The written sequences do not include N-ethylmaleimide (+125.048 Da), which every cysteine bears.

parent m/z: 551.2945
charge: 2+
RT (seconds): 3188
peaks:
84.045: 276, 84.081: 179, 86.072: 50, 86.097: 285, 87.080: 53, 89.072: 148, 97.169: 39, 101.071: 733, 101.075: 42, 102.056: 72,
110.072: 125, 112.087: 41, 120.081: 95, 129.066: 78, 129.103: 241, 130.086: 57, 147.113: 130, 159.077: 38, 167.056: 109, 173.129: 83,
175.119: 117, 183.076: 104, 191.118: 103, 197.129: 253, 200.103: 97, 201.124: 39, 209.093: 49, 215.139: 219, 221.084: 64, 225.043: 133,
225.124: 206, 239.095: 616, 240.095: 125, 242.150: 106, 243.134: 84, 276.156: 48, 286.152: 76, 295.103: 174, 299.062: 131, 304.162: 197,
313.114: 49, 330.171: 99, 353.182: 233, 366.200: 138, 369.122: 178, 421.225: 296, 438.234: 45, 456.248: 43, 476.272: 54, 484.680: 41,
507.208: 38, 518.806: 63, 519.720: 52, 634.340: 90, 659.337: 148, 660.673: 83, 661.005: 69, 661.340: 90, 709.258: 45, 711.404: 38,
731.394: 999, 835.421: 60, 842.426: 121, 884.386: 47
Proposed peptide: ELQPSATVEK
How sure: confident
Precursor error: +2.8 ppm
Intensity explained: 50%
Cleavages seen: 6 of 9
Source protein: Protein hook (hook, Q24185)
Location: 453-462
Species: Drosophila melanogaster
Measured neutral mass: 1100.574 Da
Assigned peaks:
* 147.113 = y1 +K
* 276.156 = y2 +E
* 476.272 = y4 +TV
* 634.340 = y6 +SA
* 731.394 = y7 +P
* 366.200 = y7²⁺
* 243.134 = b2 +EL
* 129.103 = y1-H2O
* 130.086 = y1-NH3
* 842.426 = y8-NH3
* 421.225 = y8-H2O²⁺
* 225.124 = b2-H2O
* 353.182 = b3-H2O
* 102.056 = a1
* 215.139 = a2
* 456.248 = internal-PSATV
* 84.045 = immonium E-H2O
* 84.081 = immonium K-NH3
* 86.097 = immonium L/I
* 101.071 = immonium Q

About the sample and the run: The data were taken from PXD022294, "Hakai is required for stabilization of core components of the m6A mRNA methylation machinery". Sample organism: Drosophila melanogaster. The peptides result from digestion with trypsin. Acquired on Q Exactive Plus with HCD.